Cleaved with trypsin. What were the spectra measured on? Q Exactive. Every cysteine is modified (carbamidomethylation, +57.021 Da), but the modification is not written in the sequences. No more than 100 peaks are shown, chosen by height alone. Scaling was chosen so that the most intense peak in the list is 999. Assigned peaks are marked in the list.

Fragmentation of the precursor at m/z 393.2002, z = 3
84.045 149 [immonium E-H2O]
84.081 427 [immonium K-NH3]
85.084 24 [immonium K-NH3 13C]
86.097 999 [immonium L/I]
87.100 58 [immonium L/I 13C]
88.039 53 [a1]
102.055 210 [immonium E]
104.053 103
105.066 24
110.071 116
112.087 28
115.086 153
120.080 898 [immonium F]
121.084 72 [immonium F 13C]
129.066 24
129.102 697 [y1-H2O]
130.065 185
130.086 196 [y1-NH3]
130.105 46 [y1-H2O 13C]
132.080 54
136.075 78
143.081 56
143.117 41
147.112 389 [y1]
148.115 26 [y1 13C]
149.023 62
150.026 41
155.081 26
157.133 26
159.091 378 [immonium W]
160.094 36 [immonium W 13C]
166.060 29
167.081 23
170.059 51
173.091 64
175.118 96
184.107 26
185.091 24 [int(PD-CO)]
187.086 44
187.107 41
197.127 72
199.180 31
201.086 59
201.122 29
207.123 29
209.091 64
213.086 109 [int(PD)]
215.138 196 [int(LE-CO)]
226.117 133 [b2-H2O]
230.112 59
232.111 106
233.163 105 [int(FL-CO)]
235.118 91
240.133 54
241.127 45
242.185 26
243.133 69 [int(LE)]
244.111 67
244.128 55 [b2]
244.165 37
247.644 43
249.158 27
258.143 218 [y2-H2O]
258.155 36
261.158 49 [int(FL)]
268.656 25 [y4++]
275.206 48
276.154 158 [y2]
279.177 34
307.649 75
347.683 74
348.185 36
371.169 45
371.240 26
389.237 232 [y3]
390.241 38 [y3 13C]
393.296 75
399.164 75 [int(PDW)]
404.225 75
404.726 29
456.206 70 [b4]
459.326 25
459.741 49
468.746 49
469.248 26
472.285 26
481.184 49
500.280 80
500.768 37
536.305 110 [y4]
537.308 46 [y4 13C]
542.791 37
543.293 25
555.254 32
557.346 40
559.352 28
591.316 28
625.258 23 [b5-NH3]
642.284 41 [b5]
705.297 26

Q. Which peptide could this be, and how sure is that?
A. DKPDWFLEK
Match confidence: 99%

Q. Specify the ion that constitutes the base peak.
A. The annotation at m/z 86.097 is immonium L/I, which stands for the immonium ion of leucine or isoleucine.

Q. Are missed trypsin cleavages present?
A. No missed cleavages.

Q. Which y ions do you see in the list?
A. y1, y2, y3 and y4.

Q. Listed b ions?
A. b2, b4 and b5.